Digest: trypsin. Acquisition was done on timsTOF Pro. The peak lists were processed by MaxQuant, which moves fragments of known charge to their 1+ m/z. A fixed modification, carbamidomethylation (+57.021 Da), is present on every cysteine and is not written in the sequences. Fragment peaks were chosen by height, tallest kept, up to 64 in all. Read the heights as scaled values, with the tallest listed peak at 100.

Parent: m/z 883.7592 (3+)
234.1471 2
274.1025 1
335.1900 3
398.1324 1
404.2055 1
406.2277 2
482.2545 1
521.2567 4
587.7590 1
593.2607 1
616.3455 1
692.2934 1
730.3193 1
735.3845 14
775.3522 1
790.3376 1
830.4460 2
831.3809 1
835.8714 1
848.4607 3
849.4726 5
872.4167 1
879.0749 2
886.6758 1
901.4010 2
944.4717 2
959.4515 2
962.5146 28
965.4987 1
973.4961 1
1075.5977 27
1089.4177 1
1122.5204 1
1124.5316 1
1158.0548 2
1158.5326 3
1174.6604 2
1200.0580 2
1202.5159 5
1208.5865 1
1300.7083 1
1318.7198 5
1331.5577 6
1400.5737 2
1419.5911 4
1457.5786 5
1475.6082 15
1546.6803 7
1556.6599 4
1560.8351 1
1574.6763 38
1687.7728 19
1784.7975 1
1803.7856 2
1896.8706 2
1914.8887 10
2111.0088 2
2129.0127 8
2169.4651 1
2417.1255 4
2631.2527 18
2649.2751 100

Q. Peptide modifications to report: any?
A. Yes, this peptide has hydroxyisobutyrylation on K18.

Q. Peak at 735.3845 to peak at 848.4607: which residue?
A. A residue mass of 113.0841, that of leucine or isoleucine (L/I), matches the observed gap of 113.0762.

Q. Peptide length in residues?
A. The peptide has 23 residues.

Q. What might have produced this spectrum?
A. EGNDLYHEMIESGVINLK(+86.04)DATSK
Probability: 90%

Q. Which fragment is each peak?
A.
ion	m/z
y2	234.1471
y3	335.1900
y4	406.2277
y5	521.2567
y6	735.3845
y7	848.4607
y8	962.5146
y9	1075.5977
y10	1174.6604
y11^2	616.3455
y12	1318.7198
y14	1560.8351
b6	692.2934
b9	1089.4177
b10	1202.5159
b11	1331.5577
b13	1475.6082
b14	1574.6763
b15	1687.7728
b16^2	901.4010
b17	1914.8887
b18	2129.0127
b19^2	1122.5204
b20^2	1158.0548
b21^2	1208.5865
y7-H2O	830.4460
y12-H2O	1300.7083
b4-H2O	398.1324
b12-H2O	1400.5737
b13-H2O	1457.5786
b14-H2O	1556.6599
b15-NH3^2	835.8714
b16-NH3	1784.7975
b17-H2O	1896.8706
b18-H2O	2111.0088
b21-NH3^2	1200.0580
a14	1546.6803
parent	2649.2751
int. ESG	274.1025